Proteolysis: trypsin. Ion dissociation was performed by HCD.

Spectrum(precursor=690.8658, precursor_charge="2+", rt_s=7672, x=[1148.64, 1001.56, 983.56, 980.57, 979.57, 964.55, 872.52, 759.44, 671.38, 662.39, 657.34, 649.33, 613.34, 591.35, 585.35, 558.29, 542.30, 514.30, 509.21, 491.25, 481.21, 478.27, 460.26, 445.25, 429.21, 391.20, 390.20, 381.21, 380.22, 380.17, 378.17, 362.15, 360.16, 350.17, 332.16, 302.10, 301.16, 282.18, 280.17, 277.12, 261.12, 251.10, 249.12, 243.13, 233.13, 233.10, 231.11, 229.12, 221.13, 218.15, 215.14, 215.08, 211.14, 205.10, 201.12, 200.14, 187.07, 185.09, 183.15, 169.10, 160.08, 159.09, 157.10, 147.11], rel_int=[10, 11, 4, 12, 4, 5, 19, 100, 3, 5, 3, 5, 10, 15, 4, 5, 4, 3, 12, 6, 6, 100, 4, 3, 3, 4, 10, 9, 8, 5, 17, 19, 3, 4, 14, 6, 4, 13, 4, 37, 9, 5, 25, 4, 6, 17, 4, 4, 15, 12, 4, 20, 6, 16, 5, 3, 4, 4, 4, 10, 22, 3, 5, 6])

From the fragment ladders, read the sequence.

Precursor record: m/z 690.8658 | charge 2+ | neutral mass 1379.717 Da.

y-ion series, C-terminus onward, starting at 19.018 (water plus a proton):
y1 147.11: +128.09 = K
y2 218.15: +71.04 = A
y3 381.21: +163.06 = Y
y4 478.27: +97.06 = P
y5 591.35: +113.08 = L/I
y6 662.39: +71.04 = A
y7 759.44: +97.05 = P
y8 872.52: +113.08 = L/I
y9 1001.56: +129.04 = E
y10 1148.64: +147.08 = F
Between the last y ion and the whole peptide (MH+): 232.08 = a gap that fits M + T (order open)

b ladder (N-terminus first), start = proton (1.007):
b2 233.10: +232.09 = a gap that fits M + T (order open)
b4 509.21: +276.11 = a gap that fits E + F (order open)

Combined: <232.09>FELPALPYAK. These steps give only the mass of each gap. L = Leu or Ile.

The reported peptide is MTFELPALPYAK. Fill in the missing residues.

232.09: MT, 232.088 by calculation
Total: 1379.716 Da calculated, 1379.717 Da from the precursor.

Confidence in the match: secure
Assignments:
  147.11 y1+
  218.15 y2+
  381.21 y3+
  478.27 y4+
  591.35 y5+
  662.39 y6+
  759.44 y7+
  380.22 y7++
  872.52 y8+
  1001.56 y9+
  1148.64 y10+
  233.10 b2+
  509.21 b4+
  200.14 y2-H2O+
  201.12 y2-NH3+
  460.26 y4-H2O+
  983.56 y9-H2O+
  215.08 b2-H2O+
  362.15 b3-H2O+
  205.10 a2+
  481.21 a4+
  169.10 int PA
  183.15 int LP-CO
  211.14 int LP
  215.14 int EL-CO
  221.13 int TF-CO
  231.11 int TF-H2O
  233.13 int PY-CO
  243.13 int EL
  249.12 int TF
  261.12 int PY
  277.12 int FE
  282.18 int LPA
  332.16 int PYA
  360.16 int TFE-H2O
  378.17 int TFE
  390.20 int FEL
  445.25 int ALPY
  491.25 int TFEL
  542.30 int PALPY
  613.34 int PALPYA